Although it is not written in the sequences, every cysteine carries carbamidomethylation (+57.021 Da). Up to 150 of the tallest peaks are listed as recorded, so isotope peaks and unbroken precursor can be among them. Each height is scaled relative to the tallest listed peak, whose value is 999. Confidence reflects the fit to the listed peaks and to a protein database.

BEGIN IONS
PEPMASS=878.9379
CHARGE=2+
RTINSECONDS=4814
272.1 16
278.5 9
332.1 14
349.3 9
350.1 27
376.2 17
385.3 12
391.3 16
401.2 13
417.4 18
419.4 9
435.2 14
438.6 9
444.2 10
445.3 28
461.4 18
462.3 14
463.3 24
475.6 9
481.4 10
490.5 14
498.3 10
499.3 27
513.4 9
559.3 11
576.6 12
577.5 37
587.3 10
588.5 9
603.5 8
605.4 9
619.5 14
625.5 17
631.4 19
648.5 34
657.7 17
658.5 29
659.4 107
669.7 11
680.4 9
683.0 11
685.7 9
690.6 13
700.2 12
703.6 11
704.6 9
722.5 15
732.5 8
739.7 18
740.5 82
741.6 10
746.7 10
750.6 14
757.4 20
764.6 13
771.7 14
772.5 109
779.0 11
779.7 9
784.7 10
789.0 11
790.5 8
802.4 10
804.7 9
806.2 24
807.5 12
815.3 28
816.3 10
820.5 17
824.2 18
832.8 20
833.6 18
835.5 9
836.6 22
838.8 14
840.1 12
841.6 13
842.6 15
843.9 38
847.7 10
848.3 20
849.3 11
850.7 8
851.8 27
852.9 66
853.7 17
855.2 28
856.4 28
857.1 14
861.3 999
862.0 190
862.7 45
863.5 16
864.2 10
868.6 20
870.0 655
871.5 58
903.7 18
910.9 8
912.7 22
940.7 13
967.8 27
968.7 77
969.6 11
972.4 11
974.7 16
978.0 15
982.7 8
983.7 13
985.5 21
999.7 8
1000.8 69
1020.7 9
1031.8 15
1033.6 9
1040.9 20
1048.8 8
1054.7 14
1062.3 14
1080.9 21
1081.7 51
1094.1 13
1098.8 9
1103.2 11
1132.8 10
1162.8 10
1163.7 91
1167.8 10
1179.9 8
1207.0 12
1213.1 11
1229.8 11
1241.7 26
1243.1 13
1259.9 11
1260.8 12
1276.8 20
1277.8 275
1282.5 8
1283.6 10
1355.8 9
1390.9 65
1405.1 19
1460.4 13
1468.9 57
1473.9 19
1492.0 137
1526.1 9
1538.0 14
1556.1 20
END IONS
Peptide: QHTINYEVLCNLSR(+10.01)
Estimated confidence: 0.99
PTMs: a heavy SILAC label on R14
Formula: C68[13C]6H119N19[15N]4O24S
Calculated monoisotopic mass: 1755.8602 Da
Intensity explained: 42%
Backbone bonds with an ion: 10 of 13
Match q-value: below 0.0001
Neutral mass: 1755.861 Da
Fragment annotation: 350.1 is b3-NH3, 463.3 is b4-NH3, 499.3 is y4, 577.5 is b5-NH3, 659.4 is y5, 740.5 is b6-NH3, 741.6 is b6-NH3 13C, 757.4 is b6, 772.5 is y6, 806.2 is y13-H2O++, 815.3 is y13++, 868.6 is b7-H2O, 870.0 is prec-H2O++, 871.5 is y7, 968.7 is b8-NH3, 969.6 is b8-NH3 13C, 985.5 is b8, 1000.8 is y8, 1081.7 is b9-NH3, 1163.7 is y9, 1241.7 is b10-NH3, 1277.8 is y10, 1390.9 is y11, 1468.9 is b12-NH3, 1492.0 is y12

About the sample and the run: Sample source (organism): Staphylococcus aureus subsp. aureus str. Newman. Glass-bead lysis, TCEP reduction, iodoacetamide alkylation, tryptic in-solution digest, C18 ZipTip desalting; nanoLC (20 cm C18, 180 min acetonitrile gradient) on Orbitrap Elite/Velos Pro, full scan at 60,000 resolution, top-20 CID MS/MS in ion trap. Digestion enzyme: trypsin. Fragmentation was done with CID. Fragment tolerance: 0.5 m/z.